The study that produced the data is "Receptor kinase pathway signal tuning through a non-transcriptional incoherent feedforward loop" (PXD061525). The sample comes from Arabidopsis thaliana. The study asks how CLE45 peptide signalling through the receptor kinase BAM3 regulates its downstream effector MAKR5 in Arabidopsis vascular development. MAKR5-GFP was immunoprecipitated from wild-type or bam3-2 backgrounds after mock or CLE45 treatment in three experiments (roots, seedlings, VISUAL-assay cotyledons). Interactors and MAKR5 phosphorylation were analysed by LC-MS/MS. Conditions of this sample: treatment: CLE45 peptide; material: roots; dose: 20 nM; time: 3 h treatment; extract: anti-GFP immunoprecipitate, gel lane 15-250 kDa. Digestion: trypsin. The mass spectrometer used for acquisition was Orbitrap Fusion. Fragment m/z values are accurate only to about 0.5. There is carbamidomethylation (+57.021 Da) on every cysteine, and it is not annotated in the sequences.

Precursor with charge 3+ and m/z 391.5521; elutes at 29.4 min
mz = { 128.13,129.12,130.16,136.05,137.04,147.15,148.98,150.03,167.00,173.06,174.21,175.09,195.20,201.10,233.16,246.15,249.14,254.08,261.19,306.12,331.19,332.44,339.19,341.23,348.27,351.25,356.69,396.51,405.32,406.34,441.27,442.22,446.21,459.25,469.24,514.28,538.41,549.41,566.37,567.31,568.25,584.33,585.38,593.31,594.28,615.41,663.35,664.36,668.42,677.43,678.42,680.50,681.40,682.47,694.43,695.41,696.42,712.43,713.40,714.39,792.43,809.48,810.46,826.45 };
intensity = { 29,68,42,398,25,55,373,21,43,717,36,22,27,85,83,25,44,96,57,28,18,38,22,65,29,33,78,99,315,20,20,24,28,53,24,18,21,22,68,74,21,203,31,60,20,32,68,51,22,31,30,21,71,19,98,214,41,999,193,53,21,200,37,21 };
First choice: SLYPPRPTNK
Certainty: 99%
Modified residues: none
Formula: C53H85N15O15
Calculated monoisotopic mass: 1171.6350 Da
Precursor mass error: -0.4 ppm
Matched intensity: 60%
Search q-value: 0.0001
Measured neutral mass: 1171.634 Da
Residues whose order the peaks leave open: S1-L2, P7-T8
Peak labels: 712.43 y6, 173.06 a2, 136.05 immonium Y, 405.32 y7^2, 695.41 y6-NH3, 809.48 y7, 713.40 y6 13C, 694.43 y6-H2O, 201.10 b2, 129.12 y1-H2O, 261.19 y2, 147.15 y1, 459.25 y4, 810.46 y7 13C, 615.41 y5, 442.22 y4-NH3, 441.27 y4-H2O